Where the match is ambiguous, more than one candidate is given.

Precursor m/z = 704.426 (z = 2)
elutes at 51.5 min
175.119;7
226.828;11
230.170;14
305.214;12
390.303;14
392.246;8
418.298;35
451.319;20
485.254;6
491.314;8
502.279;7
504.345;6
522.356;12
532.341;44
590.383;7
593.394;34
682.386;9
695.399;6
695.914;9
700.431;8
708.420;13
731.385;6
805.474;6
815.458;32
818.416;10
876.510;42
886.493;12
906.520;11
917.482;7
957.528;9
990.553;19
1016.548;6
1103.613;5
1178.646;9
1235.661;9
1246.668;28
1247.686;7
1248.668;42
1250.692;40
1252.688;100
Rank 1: [TMTpro]-LNPADAAK[TMTpro]
Confidence: 0.99
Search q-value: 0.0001
Measured neutral mass: 1406.837 Da
Peak annotations:
| m/z | ion |
|---|---|
| 451.32 | y1 |
| 522.36 | y2 |
| 593.39 | y3 |
| 708.42 | y4 |
| 876.51 | y6 |
| 990.55 | y7 |
| 418.30 | b1 |
| 532.34 | b2 |
| 700.43 | b4 |
| 815.46 | b5 |
| 886.49 | b6 |
| 957.53 | b7 |
| 390.30 | a1 |
| 504.35 | a2 |
| 695.91 | precursor-NH3++ |
| 305.21 | tag ion |
Probably mixed in: [TMTpro]-SVVSGATPVMR (2+), giving y1 175.12, b2 491.31, y4 502.28, b3 590.38, y7 731.39, b6 805.47, y8 818.42, b7 906.52, y9 917.48, y10 1016.55

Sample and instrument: Protease for the digest: trypsin. The spectra were recorded on Orbitrap Fusion Lumos.